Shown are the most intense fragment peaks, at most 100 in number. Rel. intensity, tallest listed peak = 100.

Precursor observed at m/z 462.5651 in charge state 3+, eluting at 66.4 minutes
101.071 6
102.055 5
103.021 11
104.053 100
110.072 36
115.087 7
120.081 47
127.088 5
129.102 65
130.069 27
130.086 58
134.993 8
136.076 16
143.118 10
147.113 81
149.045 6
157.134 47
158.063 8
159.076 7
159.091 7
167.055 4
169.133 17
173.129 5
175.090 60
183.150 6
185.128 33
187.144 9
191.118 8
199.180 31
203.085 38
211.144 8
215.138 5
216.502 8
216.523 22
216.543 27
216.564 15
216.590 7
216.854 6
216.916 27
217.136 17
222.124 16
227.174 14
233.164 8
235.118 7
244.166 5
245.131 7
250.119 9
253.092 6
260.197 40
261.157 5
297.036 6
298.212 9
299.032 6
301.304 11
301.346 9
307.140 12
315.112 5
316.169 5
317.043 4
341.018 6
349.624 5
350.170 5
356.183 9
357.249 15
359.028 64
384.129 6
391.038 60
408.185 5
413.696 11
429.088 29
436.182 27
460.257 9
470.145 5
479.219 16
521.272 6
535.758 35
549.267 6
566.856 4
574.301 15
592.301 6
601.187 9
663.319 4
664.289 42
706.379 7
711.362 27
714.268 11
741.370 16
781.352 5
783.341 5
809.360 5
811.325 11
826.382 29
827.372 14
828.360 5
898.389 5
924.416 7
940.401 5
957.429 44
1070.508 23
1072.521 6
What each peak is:
* 147.113 = y1 +K
* 260.197 = y2 +I
* 357.249 = y3 +P
* 460.257 = y4 +C
* 574.301 = y5 +N
* 711.362 = y6 +H
* 356.183 = y6++
* 826.382 = y7 +D
* 413.696 = y7++
* 957.429 = y8 +M
* 479.219 = y8++
* 1070.508 = y9 +L
* 535.758 = y9++
* 592.301 = y10++ +I
* 203.085 = b2 +MA
* 316.169 = b3 +I
* 129.102 = y1-H2O
* 130.086 = y1-NH3
* 809.360 = y7-NH3
* 940.401 = y8-NH3
* 175.090 = a2
* 298.212 = int(AIL)
* 315.112 = int(NCP)
* 470.145 = int(DHNC)
* 104.053 = imm(M)
* 110.072 = imm(H)
Best hit: MAILMDHNCPIK [90%]
Calculated monoisotopic mass: 1384.6665 Da
Precursor error: +5.0 ppm
Matched intensity: 44%
Bond coverage: 10 of 11
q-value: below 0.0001
Neutral mass: 1384.673 Da
Order not fixed by the main ion series: M1-A2

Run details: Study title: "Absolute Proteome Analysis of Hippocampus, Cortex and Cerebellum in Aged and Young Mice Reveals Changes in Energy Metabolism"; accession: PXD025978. Origin (species): Mus musculus. Experimental condition: strain: C57BL/10J; extract: SDS lysate, MED FASP LysC and trypsin digest. Protease used: trypsin. Setup: Q Exactive HF, HCD.